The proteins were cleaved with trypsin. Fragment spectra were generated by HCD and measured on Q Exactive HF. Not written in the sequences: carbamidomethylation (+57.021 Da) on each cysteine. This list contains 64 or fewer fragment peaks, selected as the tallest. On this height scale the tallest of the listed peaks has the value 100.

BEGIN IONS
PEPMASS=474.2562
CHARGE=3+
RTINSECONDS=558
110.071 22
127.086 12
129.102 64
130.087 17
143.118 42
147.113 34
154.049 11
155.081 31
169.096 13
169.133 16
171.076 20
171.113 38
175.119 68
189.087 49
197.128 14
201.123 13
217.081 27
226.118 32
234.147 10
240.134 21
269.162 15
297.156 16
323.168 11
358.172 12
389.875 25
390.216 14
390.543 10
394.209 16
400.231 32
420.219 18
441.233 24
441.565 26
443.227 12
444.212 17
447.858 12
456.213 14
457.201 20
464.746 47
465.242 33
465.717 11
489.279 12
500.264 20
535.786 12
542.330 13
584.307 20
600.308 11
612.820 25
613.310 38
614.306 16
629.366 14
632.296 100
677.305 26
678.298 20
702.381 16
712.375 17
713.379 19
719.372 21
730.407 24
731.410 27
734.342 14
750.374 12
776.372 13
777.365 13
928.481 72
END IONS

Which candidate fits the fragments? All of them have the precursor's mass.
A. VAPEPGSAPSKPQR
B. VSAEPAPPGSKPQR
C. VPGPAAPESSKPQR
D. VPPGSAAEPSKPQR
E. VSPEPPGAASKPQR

Option C.

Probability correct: 99%
Matched peaks:
  928.481 y8
  175.119 y1
  464.746 y8 2+
  226.118 int. GPA
  400.231 y3
  441.565 y13 3+ isotope
  389.875 y11 3+
  612.820 y12 2+
  441.233 y13 3+
  719.372 b8
  240.134 int. PAA
  584.307 y11 2+
  500.264 y9 2+
  169.133 a2
  394.209 int. PGPAA
  297.156 int. GPAA
  197.128 b2
  535.786 y10 2+
  323.168 int. PGPA